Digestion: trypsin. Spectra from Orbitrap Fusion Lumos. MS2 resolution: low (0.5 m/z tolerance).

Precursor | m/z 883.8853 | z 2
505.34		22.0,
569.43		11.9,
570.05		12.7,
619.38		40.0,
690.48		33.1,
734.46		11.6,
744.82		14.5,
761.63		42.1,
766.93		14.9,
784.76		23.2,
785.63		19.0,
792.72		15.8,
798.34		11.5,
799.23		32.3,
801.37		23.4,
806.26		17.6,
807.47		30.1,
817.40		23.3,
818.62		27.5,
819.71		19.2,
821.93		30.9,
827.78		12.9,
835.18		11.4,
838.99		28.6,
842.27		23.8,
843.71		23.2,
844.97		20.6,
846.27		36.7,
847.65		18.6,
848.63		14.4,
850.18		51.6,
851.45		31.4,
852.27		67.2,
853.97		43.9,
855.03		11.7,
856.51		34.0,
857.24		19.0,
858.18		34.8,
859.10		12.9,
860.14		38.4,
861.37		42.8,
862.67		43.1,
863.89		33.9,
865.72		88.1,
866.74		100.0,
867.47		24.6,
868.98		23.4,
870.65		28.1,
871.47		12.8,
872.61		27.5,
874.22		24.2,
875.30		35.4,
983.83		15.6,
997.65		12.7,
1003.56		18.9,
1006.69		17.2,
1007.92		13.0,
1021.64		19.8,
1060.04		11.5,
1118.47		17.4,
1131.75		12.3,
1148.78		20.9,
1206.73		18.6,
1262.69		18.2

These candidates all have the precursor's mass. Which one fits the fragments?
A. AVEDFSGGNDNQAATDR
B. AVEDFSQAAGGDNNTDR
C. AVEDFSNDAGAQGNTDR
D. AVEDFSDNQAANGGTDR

D. Matched b and y ion counts: 4 for A, 8 for B, 10 for C and 12 for D.

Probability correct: 99%
Fragment annotation: 761.63 (y8), 619.38 (y6), 875.30 (p-H2O²⁺), 690.48 (y7), 799.23 (y15²⁺), 505.34 (y5), 1148.78 (b11), 1003.56 (y10), 1262.69 (b12), 1118.47 (y11), 1006.69 (b9), 734.46 (y14²⁺)